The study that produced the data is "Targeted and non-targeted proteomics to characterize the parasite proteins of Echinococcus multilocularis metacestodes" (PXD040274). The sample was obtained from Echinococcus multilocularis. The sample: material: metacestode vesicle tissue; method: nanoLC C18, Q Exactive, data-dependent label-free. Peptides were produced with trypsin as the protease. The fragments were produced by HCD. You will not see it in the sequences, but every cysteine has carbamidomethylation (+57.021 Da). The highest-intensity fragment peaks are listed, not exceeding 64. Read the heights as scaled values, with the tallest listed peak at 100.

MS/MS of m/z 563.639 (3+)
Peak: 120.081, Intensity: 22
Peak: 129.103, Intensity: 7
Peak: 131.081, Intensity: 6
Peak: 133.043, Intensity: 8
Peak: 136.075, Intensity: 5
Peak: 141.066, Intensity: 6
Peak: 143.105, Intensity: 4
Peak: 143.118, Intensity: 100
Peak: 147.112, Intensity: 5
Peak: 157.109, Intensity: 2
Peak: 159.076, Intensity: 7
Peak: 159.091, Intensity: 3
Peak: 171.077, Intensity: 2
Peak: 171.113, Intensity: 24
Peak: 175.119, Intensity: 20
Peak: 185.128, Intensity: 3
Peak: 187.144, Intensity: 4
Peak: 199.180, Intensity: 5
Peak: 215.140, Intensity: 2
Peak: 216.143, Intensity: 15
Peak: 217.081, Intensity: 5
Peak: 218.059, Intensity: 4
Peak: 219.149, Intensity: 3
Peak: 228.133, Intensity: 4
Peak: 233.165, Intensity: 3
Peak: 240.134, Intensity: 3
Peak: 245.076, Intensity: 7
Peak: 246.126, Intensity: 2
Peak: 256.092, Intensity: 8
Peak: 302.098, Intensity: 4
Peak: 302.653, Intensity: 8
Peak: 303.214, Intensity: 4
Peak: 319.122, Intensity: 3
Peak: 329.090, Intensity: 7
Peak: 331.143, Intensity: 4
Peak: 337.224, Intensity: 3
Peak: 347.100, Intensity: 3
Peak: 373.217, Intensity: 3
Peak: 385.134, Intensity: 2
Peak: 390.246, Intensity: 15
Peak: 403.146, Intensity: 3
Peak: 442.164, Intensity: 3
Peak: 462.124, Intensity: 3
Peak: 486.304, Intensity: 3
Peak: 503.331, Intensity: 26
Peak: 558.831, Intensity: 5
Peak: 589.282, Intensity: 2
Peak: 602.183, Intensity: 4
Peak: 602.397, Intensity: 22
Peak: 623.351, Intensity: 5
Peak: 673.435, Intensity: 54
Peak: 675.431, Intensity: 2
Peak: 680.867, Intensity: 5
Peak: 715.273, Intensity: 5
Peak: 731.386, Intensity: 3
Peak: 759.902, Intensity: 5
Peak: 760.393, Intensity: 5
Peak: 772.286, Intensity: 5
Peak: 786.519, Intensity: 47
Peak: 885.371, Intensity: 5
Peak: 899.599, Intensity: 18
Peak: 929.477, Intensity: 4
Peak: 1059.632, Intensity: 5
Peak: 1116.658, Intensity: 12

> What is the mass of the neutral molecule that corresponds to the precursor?
Taking the proton mass 1.00728 off the m/z and then multiplying by 3 gives 1687.895 Da.

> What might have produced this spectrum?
{"GLGTDEGCIIAVLSKR": "confident"}

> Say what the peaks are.
GT-CO internal = 131.081, immonium C(cam) = 133.043, GT-H2O internal = 141.066, a2 = 143.118, y1-H2O = 157.109, GT internal = 159.076, b2 = 171.113, y1 = 175.119, IA internal = 185.128, TD internal = 217.081, GC internal = 218.059, b3 = 228.133, DE internal = 245.076, DEG internal = 302.098, y2 = 303.214, EGC-H2O internal = 329.090, GCI internal = 331.143, y6++ = 337.224, EGC internal = 347.100, y3-NH3 = 373.217, y3 = 390.246, GTDE internal = 403.146, y4-NH3 = 486.304, y4 = 503.331, y10++ = 558.831, y5 = 602.397, y11++ = 623.351, y6 = 673.435, y12++ = 680.867, y13++ = 731.386, y14++ = 759.902, b8-H2O = 772.286, y7 = 786.519, b9-H2O = 885.371, y8 = 899.599, y9 = 1059.632, y10 = 1116.658

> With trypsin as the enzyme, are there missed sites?
Missed sites: 1, after K15.

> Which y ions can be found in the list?
y1, y2, y3, y4, y5, y6, y7, y8, y9, y10, y11, y12, y13 and y14.

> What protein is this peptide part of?
Annexin (EmuJ_000330300, A0A068XXM5), residues 187 to 202.